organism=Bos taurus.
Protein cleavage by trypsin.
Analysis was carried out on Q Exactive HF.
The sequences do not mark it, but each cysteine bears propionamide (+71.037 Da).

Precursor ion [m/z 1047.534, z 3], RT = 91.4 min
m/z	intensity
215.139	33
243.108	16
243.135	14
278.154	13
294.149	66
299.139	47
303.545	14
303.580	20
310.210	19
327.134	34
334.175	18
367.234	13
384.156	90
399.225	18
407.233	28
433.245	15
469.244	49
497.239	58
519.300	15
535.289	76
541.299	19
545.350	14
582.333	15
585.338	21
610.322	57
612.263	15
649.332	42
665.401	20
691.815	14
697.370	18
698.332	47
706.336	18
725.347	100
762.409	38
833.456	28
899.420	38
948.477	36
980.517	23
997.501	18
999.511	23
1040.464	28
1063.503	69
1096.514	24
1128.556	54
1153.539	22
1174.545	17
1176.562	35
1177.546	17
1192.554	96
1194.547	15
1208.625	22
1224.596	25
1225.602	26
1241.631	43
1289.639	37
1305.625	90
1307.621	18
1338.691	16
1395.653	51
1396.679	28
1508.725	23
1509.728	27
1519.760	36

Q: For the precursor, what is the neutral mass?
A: 3139.580 Da, i.e. (m/z − 1.00728) × 3.

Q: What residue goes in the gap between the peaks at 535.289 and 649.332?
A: Observed difference: 114.043. Matching residue: asparagine (N). Residue mass: 114.043.

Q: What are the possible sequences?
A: YYGILDPSMIANGLITLIEDDALNGAIM(+15.99)K
ID confidence: 99%

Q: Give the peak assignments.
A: {"int(IT)": 215.139, "int(ANG)": 243.108, "int(IE)": 243.135, "y2": 294.149, "a2": 299.139, "b2": 327.134, "int(YGI)": 334.175, "b3": 384.156, "int(GILD)": 399.225, "y3": 407.233, "a4": 469.244, "b4": 497.239, "y5": 535.289, "y6-CH4SO": 585.338, "b5": 610.322, "y6": 649.332, "b6": 725.347, "y7": 762.409, "y8": 833.456, "y9": 948.477, "y10-CH4SO": 999.511, "b9": 1040.464, "y10": 1063.503, "y11-CH4SO": 1128.556, "b10": 1153.539, "y11-H2O": 1174.545, "y11": 1192.554, "y23(2+)": 1208.625, "b11": 1224.596, "b11+i": 1225.602, "y12-CH4SO": 1241.631, "y12": 1305.625, "b13": 1395.653, "b14": 1508.725, "b14+i": 1509.728, "y14": 1519.760}

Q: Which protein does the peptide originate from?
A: 15-hydroxyprostaglandin dehydrogenase [NAD(+)] (HPGD, Q3T0C2), residues 216 to 244.

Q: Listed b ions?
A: b2, b3, b4, b5, b6, b9, b10, b11, b13 and b14.

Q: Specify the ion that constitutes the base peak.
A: mz=725.347; ion=b6; description=the first 6 residues (YYGILD), charge 1+

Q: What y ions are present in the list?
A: y2, y3, y5, y6, y7, y8, y9, y10, y11, y12, y14 and y23.